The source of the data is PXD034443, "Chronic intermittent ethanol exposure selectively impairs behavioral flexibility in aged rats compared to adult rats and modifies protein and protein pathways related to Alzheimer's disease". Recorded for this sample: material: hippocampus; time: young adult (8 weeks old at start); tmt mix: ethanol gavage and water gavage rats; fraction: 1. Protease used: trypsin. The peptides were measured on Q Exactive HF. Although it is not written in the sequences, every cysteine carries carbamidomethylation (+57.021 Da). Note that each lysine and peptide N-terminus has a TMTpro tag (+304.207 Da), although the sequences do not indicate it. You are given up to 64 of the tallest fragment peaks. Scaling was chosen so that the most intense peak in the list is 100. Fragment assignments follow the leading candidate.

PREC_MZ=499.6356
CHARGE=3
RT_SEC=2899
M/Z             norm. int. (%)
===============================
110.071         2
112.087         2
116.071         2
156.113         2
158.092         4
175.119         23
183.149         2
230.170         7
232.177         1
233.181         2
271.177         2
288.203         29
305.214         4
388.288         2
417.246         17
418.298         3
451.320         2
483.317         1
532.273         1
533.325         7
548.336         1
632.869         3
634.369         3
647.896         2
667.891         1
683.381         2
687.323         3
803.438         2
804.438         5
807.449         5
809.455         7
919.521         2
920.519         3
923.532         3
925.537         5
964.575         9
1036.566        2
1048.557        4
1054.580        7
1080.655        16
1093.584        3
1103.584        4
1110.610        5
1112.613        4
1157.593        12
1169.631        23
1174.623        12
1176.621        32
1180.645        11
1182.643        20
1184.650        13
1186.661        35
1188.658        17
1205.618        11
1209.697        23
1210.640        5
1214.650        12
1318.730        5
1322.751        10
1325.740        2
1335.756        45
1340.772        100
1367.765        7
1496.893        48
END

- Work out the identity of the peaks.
  175.119 -> y1 | 288.203 -> y2 | 417.246 -> y3 | 532.273 -> y4 | 964.575 -> y5 | 418.298 -> b1 | 533.325 -> b2 | 483.317 -> b3(2+) | 1080.655 -> b4 | 1209.697 -> b5 | 158.092 -> y1-NH3 | 271.177 -> y2-NH3 | 1496.893 -> prec | 112.087 -> immonium R-NH3 | 305.214 -> intact tag

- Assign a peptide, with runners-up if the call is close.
  #1 LDKDEIR | near certain, 98%

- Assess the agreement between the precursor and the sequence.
  m/z (calc) = 499.6358; error = -0.4 ppm.

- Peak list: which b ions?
  b1, b2, b3, b4 and b5.

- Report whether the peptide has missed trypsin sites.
  Count: 1. Location: after K3.